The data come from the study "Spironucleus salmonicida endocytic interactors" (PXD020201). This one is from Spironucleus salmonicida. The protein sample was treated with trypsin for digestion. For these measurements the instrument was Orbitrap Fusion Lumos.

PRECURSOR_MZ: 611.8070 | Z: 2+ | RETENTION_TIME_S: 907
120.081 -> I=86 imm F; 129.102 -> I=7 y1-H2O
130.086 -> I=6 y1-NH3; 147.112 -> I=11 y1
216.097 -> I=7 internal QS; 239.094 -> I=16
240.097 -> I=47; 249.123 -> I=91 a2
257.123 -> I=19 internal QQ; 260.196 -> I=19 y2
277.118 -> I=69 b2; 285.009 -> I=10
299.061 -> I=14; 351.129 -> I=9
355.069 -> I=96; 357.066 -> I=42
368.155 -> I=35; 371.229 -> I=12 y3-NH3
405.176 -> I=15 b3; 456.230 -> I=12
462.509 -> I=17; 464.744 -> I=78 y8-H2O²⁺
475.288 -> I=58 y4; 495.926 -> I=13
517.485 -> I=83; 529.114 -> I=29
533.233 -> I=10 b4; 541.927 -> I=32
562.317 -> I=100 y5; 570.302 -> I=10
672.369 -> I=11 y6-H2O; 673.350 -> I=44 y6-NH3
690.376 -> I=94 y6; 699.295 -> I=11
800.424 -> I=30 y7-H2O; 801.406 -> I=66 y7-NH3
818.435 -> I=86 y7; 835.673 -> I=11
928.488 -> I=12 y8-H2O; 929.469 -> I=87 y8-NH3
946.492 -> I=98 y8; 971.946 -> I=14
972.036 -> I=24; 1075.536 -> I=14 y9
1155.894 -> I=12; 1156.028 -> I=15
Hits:
#1 FEQQQSSQLK - high, 99%
PTMs: none; Molecular formula: C52H83N15O19; Monoisotopic mass: 1221.5990 Da; Error: +0.4 ppm; Cleavages seen: 8 of 9; Source protein: TOG domain-containing protein (SS50377_15017, V6LKV5); Residues: 767-776; Precursor neutral mass: 1221.599 Da; Residues the ladder does not order: S7-Q8